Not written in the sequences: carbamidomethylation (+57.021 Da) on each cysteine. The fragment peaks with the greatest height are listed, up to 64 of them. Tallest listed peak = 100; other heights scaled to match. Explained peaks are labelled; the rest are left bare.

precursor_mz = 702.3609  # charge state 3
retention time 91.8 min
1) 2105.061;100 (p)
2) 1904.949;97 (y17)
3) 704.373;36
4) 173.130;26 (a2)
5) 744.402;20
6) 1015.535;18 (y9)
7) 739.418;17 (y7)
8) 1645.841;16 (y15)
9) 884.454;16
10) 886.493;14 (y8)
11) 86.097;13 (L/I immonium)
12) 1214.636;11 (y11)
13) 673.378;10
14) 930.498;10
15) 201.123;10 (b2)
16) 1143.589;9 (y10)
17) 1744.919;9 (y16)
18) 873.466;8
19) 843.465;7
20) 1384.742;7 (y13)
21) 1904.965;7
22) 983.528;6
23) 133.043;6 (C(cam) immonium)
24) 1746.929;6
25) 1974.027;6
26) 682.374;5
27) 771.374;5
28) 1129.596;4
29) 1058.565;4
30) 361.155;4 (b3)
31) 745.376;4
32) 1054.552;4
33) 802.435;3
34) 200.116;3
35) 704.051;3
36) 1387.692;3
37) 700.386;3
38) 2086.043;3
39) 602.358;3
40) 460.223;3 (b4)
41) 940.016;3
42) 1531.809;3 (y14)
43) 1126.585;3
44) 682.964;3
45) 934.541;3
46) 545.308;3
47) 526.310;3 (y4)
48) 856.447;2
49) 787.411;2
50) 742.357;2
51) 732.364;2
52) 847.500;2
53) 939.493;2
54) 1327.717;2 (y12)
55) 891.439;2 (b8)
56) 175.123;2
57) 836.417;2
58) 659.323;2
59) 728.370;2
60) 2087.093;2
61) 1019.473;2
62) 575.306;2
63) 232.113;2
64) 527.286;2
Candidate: SICVNFGLAQEFGGVTHLR
Probability correct: 99%
Modified residues: only the fixed ones
Theoretical neutral mass: 2104.0524 Da
Mass error: +4.0 ppm
Explained intensity: 62%
Cleavages seen: 12 of 18
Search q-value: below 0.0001
Neutral mass: 2104.061 Da
Order not fixed by the main ion series: S1-I2, G13-V15, T16-R19

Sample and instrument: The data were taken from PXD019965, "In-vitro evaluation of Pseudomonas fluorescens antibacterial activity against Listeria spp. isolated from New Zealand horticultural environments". Derived from Pseudomonas fluorescens. Conditions of this sample: material: cells; medium: BHI broth; time: 24 h growth; extract: whole-cell lysate, tryptic digest. enzyme=trypsin. The mass spectrometer was TripleTOF 6600.